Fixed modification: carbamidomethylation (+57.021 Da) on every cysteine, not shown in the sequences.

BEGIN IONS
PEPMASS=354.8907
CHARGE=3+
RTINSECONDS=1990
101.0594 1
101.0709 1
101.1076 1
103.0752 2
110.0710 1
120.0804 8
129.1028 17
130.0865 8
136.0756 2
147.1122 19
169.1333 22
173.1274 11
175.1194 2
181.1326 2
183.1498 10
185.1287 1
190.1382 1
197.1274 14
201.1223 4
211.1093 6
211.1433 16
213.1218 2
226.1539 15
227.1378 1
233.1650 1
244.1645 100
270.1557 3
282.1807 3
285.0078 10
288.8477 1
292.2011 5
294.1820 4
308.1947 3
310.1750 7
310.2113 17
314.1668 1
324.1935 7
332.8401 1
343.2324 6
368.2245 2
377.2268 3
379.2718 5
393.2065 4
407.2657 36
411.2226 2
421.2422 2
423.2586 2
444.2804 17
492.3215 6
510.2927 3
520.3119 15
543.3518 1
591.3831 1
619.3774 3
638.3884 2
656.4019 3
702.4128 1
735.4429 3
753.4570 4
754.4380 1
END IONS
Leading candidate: LPVPP[Oxidation]VTVPK
Certainty: fair, 70%
Close rivals: LPVP[Oxidation]PVTVPK (speculative, 20%)
Measured neutral mass: 1061.650 Da
Ion assignments (first sequence): {"147.1122": "y(1)", "244.1645": "y(2)", "343.2324": "y(3)", "444.2804": "y(4)", "543.3518": "y(5)", "656.4019": "y(6)", "377.2268": "y(7)++", "211.1433": "b(2)", "310.2113": "b(3)", "407.2657": "b(4)", "520.3119": "b(5)", "619.3774": "b(6)", "129.1028": "y(1)-H2O", "130.0865": "y(1)-NH3", "226.1539": "y(2)-H2O", "227.1378": "y(2)-NH3", "638.3884": "y(6)-H2O", "735.4429": "y(7)-H2O", "368.2245": "y(7)-H2O++", "292.2011": "b(3)-H2O", "702.4128": "b(7)-H2O", "183.1498": "a(2)", "379.2718": "a(4)", "591.3831": "a(6)", "169.1333": "internal-PV-CO", "173.1274": "internal-VT-CO", "185.1287": "internal-P[Oxidation]V-CO", "197.1274": "internal-PV", "201.1223": "internal-VT", "213.1218": "internal-P[Oxidation]V", "294.1820": "internal-PVP", "310.1750": "internal-VPP[Oxidation]", "411.2226": "internal-PP[Oxidation]VT", "510.2927": "internal-PP[Oxidation]VTV", "101.1076": "imm K"}

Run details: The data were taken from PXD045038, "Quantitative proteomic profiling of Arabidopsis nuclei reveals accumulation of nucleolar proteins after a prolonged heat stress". The sample was sourced from Arabidopsis thaliana. Recorded for this sample: strain: Col-0; material: seedling nuclei; time: 15-day-old seedlings; medium: MS medium with 1% sucrose; extract: nuclear protein extract. Protein digestion was performed with trypsin. Spectra were acquired on Q Exactive Plus.